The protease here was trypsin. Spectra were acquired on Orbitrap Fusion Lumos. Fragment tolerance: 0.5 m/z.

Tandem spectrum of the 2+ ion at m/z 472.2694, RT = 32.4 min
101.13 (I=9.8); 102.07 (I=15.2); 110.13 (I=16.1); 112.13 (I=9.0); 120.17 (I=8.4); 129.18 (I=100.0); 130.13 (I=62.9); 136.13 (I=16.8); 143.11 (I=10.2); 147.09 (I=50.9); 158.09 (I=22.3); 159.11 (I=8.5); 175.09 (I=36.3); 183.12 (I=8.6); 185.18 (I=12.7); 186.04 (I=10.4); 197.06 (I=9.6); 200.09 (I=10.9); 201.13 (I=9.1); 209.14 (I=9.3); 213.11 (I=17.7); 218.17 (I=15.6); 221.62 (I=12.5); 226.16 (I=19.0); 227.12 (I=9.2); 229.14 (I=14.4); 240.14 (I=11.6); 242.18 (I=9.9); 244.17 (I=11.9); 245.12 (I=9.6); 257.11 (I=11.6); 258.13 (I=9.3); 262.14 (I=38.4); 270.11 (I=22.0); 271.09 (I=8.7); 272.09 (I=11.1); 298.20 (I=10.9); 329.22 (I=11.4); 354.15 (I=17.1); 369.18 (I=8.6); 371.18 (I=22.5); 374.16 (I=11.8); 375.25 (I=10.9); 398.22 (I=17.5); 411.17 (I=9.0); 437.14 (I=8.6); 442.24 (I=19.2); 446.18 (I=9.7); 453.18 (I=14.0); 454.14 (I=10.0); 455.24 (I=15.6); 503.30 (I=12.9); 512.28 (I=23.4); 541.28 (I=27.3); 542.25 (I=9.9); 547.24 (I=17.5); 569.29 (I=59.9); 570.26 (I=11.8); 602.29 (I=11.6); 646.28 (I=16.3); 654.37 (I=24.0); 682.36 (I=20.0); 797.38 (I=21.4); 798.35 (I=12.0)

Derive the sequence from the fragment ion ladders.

The precursor at m/z 472.2694, charge 2+, has a neutral mass of 942.524 Da.

y series, read from the C-terminus, beginning at water plus a proton (19.018):
y1 147.09: +128.07 = K/Q
y2 262.14: +115.05 = D
y3 375.25: +113.11 = L/I
Gap between the last y ion and the whole peptide (MH+): 568.28 = a gap that this step does not resolve

Here is the b series, read from the N-terminus and starting from a proton (1.007):
b? 101.13: +100.12 = a gap that this step does not resolve
b? 257.11: +155.98 = R
b? 371.18: +114.07 = N
b? 569.29: +198.11 = a gap, perhaps P + T, or V + V
b? 682.36: +113.07 = L/I
b? 797.38: +115.02 = D
What remains between the final b ion and the whole peptide (MH+, less water)? 128.14 = K/Q

Partial sequence: {100.12}RN{198.11}LD(K/Q). Read L as L or I.

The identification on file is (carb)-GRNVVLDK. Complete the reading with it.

100.12 = (carb)-G (calculated 100.027)
198.11 = VV (calculated 198.137)
Total: 942.525 Da calculated, 942.524 Da from the precursor.

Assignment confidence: good
Interpreted peaks: [(101.13, "b1"), (129.18, "y1-18"), (147.09, "y1"), (229.14, "a2"), (240.14, "b2-17"), (257.11, "b2"), (262.14, "y2"), (354.15, "b3-17"), (371.18, "b3"), (375.25, "y3"), (453.18, "b4-17"), (569.29, "b5"), (570.26, "b5 isotope"), (682.36, "b6"), (797.38, "b7"), (798.35, "b7 isotope")]